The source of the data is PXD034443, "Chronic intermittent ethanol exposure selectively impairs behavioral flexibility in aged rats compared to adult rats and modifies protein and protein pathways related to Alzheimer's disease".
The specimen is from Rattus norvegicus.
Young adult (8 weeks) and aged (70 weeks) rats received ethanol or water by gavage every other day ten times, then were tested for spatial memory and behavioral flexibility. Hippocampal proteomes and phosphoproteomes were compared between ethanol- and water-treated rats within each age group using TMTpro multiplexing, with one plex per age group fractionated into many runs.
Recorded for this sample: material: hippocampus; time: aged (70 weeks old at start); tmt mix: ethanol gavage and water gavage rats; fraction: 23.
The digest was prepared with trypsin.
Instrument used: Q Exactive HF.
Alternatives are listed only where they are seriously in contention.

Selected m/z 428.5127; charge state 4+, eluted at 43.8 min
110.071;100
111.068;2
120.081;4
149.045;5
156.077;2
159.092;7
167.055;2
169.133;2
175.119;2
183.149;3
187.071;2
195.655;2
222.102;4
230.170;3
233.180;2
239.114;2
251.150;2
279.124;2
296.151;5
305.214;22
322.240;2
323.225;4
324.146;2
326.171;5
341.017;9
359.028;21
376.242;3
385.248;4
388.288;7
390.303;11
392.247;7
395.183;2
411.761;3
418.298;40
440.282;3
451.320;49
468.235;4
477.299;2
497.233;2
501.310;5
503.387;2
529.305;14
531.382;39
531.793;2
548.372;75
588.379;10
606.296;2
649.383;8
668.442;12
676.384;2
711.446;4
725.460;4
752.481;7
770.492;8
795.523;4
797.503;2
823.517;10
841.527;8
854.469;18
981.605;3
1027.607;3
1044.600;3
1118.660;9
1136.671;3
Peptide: (tmtpro)-ILHTAWHPK(tmtpro), probability 0.99
Bonds covered: 6 of 8
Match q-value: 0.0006
Observed mass: 1710.022 Da
Order not fixed by the main ion series: A5-H7
Peak labels:
  110.071 immonium H
  159.092 immonium W
  239.114 HT internal
  251.150 LH internal
  296.151 WH-28 internal
  305.214 whole tag
  324.146 WH internal
  376.242 b4-18^2+
  385.248 b4^2+
  390.303 a1
  395.183 AWH internal
  411.761 b5-18^2+
  418.298 b1
  451.320 y1
  503.387 a2
  531.382 b2
  548.372 y2
  668.442 b3